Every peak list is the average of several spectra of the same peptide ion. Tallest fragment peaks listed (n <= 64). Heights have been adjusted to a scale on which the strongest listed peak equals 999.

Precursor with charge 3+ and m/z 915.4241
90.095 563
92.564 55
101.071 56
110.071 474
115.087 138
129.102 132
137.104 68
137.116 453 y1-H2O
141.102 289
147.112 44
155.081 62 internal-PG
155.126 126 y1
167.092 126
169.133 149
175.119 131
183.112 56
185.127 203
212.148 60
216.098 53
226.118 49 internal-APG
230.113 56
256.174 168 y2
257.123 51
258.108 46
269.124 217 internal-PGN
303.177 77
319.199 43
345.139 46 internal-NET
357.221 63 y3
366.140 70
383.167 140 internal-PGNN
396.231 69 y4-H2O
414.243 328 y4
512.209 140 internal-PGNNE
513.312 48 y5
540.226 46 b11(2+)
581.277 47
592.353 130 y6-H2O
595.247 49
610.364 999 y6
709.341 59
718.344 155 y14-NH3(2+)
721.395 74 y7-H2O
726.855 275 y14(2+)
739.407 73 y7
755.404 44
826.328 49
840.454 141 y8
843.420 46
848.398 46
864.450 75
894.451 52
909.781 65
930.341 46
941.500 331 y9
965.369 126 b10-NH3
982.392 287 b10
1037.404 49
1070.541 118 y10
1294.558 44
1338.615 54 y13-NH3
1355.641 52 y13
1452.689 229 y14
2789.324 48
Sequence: GDDNK(+8)NSGDAPAAAPGNNETTEPVGTTK(+8) 0.99
Modifications: a heavy SILAC label on K5 and a heavy SILAC label on K28
Molecular formula: C97[13C]12H174N30[15N]4O48
Calculated monoisotopic mass: 2743.2504 Da
Protein: Intermembrane phospholipid transport system binding protein MlaD (mlaD, P64604)
Position in protein: 156-183
Taxon: Escherichia coli
Stretches of unproven order: G1-A10, G16-N18

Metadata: Source species: Escherichia coli. Fragmentation technique: HCD.